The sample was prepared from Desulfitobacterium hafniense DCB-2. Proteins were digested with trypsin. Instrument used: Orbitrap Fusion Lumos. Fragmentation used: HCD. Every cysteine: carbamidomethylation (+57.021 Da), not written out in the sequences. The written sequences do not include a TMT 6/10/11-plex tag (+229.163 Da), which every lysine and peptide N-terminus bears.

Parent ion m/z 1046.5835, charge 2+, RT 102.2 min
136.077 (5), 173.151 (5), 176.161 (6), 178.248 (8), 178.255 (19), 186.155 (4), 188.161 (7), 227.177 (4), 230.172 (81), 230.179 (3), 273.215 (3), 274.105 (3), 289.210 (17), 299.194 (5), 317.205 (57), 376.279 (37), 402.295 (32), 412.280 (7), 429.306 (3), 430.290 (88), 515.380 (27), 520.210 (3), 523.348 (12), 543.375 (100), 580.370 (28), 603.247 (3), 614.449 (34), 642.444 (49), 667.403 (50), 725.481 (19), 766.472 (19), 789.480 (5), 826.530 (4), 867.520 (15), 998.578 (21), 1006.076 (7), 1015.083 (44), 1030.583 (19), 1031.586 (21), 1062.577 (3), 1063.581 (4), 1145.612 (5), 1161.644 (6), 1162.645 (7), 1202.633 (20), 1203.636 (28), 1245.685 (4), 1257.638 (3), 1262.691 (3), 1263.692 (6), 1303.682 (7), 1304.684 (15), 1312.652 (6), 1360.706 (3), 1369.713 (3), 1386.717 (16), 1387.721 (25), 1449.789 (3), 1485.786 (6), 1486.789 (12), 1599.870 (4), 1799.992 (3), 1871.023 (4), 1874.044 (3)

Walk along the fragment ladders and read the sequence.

Neutral mass 2091.152 Da (precursor m/z 1046.5835, 2+).

Take water plus a proton (19.018) as the start and read the y series from the C-terminus:
y1 376.279: +357.261 = K(+229.16)
y2 523.348: +147.069 = F
y3 580.370: +57.022 = G
y4 667.403: +87.033 = S
y5 766.472: +99.069 = V
y6 867.520: +101.048 = T
y7 1030.583: +163.063 = Y
y8 1145.612: +115.029 = D
y9 1202.633: +57.021 = G
y10 1303.682: +101.049 = T
Final y -> MH+: 788.48 = residues not identified by this step

The b series goes from the N-terminus, and its starting value is a proton (1.007):
b1 317.205: +316.198 = S with the terminal +229.16
b2 430.290: +113.085 = L/I
b3 543.375: +113.085 = L/I
b4 642.444: +99.069 = V
b5 789.480: +147.036 = M(+15.99)
b ion 1062.577: +273.097 = perhaps C(+57.02) + L/I, or S + W (order unknown)

The assignment is SLLVM(ox)TGDYTVSGFK, and calculation gives its mass as 2091.133 Da. Telling L from I takes more than these masses.

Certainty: confident
Marked peaks: 136.077: imm. Y; 227.177: int(LL); 230.172: whole tag; 274.105: int(TGD); 289.210: a1; 317.205: b1; 376.279: y1; 402.295: a2; 412.280: b2-H2O; 430.290: b2; 515.380: a3; 523.348: y2; 543.375: b3; 580.370: y3; 614.449: a4; 642.444: b4; 667.403: y4; 725.481: b5-CH4SO; 766.472: y5; 789.480: b5; 826.530: b6-CH4SO; 867.520: y6; 998.578: b8-CH4SO; 1030.583: y7; 1031.586: y7+i; 1062.577: b8; 1145.612: y8; 1161.644: b9-CH4SO; 1162.645: b9-CH4SO+i; 1202.633: y9; 1203.636: y9+i; 1262.691: b10-CH4SO; 1303.682: y10; 1386.717: y11-CH4SO; 1387.721: y11-CH4SO+i; 1485.786: y12-CH4SO